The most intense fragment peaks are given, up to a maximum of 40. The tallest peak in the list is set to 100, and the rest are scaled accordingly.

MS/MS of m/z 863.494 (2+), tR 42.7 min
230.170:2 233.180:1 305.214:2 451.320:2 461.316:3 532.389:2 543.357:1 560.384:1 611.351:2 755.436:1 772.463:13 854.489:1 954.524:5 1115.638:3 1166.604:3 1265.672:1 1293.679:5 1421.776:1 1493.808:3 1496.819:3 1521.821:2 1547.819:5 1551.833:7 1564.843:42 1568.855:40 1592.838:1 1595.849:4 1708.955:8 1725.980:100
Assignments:
451.320,y1 +K[+304.2071]
611.351,y2 +C[+57.0215]
954.524,y5 +ITE
1166.604,y7 +PD
1265.672,y8 +V
461.316,b1 +[+304.2071]-R
560.384,b2 +V
772.463,b4 +PD
1115.638,b7 +ITE
543.357,b2-NH3
755.436,b4-NH3
532.389,a2
854.489,precursor-H2O++
1725.980,precursor
305.214,whole tag
Best candidate: [+304.2071]-RVPDITEC[+57.0215]K[+304.2071] - 90%
Mods: a TMTpro tag on the N-terminus, carbamidomethylation on C8 and a TMTpro tag on K9
Bond coverage: 5 of 8
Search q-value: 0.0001
Protein: NADH dehydrogenase [ubiquinone] 1 beta subcomplex subunit 10 (Ndufb10, A6HCX0)
Location: 70-78
Residues whose order the peaks leave open: P3-D4, I5-E7

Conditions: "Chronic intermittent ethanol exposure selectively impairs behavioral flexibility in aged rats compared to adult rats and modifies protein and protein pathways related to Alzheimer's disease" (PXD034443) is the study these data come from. The sample was obtained from Rattus norvegicus. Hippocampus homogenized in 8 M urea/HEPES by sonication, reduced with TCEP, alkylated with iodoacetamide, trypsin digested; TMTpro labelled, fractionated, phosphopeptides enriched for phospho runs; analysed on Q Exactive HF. The proteins underwent trypsin digestion. Data acquired on Q Exactive HF.